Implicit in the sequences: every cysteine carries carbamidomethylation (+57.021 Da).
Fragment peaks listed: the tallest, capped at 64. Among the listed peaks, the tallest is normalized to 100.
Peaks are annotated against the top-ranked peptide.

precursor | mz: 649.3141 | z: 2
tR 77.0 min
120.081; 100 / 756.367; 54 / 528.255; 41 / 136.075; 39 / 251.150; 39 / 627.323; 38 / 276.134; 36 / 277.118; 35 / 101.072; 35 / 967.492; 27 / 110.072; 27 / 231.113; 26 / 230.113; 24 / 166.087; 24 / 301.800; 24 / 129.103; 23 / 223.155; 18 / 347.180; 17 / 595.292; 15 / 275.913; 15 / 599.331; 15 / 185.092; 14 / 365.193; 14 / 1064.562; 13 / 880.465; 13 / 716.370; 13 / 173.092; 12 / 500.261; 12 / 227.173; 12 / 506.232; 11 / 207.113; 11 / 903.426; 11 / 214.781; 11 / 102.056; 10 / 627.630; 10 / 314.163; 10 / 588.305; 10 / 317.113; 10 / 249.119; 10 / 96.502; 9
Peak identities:
101.07,Q immonium
102.06,E immonium
110.07,H immonium
120.08,F immonium
136.08,Y immonium
166.09,y1
223.16,a2
230.11,int(TQ)
251.15,b2
276.13,y2-H2O
277.12,y2-NH3
314.16,b5++
347.18,b3-H2O
365.19,b3
500.26,a4
528.26,b4
599.33,a5
627.32,b5
756.37,b6
903.43,b7
Leading candidate: HLNYVEFTQF
Confidence in the match: 99%
Modifications: none | Bond coverage: 7 of 9 | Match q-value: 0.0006 | Protein match: Electrogenic aspartate/glutamate antiporter SLC25A12, mitochondrial (Slc25a12, Q8BH59) | Position in protein: 144-153 | Taxon: Mus musculus | Neutral mass: 1296.614 Da

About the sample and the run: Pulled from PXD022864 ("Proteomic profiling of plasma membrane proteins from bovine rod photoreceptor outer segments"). Species in the dataset: Bos taurus and Mus musculus. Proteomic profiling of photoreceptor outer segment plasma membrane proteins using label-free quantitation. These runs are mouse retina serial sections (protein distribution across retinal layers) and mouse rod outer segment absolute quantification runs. The sample: material: retina serial section; section number: 3. Proteolytic enzyme: trypsin. Instrument used: Q Exactive HF. Fragmentation used: HCD.